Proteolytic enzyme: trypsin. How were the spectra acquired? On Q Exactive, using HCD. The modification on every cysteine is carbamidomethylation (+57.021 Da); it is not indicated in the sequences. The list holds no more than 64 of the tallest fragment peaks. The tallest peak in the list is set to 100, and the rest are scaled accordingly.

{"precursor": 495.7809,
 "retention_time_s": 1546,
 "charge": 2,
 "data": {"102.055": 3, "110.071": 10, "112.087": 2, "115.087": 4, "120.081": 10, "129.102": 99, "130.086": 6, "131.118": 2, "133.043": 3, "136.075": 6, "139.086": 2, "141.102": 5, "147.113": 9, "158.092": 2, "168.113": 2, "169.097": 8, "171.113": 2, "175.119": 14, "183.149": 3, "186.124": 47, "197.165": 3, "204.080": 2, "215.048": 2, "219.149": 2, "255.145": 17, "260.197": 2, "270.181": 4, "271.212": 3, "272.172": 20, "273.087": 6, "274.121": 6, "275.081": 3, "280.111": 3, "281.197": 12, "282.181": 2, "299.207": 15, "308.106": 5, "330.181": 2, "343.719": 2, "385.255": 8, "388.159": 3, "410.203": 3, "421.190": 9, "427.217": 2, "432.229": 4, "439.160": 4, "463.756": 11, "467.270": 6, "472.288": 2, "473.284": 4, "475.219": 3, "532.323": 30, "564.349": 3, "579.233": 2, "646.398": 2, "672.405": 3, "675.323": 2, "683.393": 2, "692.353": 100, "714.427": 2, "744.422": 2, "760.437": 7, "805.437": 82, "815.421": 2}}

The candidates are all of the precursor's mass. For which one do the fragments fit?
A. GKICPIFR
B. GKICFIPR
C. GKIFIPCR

B
Matched b and y ion counts: 7 for A, 9 for B and 6 for C.

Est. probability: 0.99
Peaks accounted for:
  175.119 y1
  272.172 y2
  385.255 y3
  532.323 y4
  692.353 y5
  805.437 y6
  467.270 y7 2+
  186.124 b2
  299.207 b3
  158.092 y1-NH3
  255.145 y2-NH3
  675.323 y5-NH3
  168.113 b2-H2O
  169.097 b2-NH3
  281.197 b3-H2O
  282.181 b3-NH3
  271.212 a3
  274.121 IC internal
  280.111 CF-CO internal
  308.106 CF internal
  421.190 ICF internal
  112.087 immonium R-NH3
  120.081 immonium F
  133.043 immonium C(cam)